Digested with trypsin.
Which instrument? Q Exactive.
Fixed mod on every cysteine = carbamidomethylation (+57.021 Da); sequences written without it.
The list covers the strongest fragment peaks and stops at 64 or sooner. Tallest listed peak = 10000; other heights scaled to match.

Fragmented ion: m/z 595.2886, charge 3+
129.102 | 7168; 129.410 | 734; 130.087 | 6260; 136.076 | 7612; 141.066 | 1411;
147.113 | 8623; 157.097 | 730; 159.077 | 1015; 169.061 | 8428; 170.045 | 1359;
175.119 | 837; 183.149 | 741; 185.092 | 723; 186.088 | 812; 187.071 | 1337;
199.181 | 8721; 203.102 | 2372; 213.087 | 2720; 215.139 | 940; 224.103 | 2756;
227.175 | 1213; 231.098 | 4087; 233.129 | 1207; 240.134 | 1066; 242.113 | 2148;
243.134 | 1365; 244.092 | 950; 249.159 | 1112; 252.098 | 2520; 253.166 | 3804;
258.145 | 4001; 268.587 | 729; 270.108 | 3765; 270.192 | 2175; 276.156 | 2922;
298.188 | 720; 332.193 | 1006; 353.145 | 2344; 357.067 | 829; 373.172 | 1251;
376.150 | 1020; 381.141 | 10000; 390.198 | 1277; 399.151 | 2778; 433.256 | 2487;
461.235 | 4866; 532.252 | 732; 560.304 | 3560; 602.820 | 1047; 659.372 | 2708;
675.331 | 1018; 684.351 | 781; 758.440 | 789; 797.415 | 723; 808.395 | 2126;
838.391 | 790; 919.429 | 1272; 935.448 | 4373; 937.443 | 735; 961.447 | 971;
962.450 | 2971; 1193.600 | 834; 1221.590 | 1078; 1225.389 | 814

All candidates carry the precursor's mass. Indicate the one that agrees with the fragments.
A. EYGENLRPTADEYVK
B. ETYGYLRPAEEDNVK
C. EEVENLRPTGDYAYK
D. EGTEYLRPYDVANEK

Answer: D

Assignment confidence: very high, 99%
Identified fragments: [(147.113, "y1+"), (276.156, "y2+"), (390.198, "y3+"), (461.235, "y4+"), (560.304, "y5+"), (675.331, "y6+"), (838.391, "y7+"), (935.448, "y8+"), (602.820, "y10++"), (684.351, "y11++"), (187.071, "b2+"), (129.102, "y1-H2O+"), (130.087, "y1-NH3+"), (258.145, "y2-H2O+"), (373.172, "y3-NH3+"), (169.061, "b2-H2O+"), (270.108, "b3-H2O+"), (399.151, "b4-H2O+"), (159.077, "a2+"), (186.088, "int(AN)"), (203.102, "int(TE-CO)"), (213.087, "int(TE-H2O)"), (231.098, "int(TE)"), (244.092, "int(NE)"), (270.192, "int(LR)"), (376.150, "int(PYD)"), (433.256, "int(YLR)"), (532.252, "int(RPYD)"), (136.076, "imm(Y)")]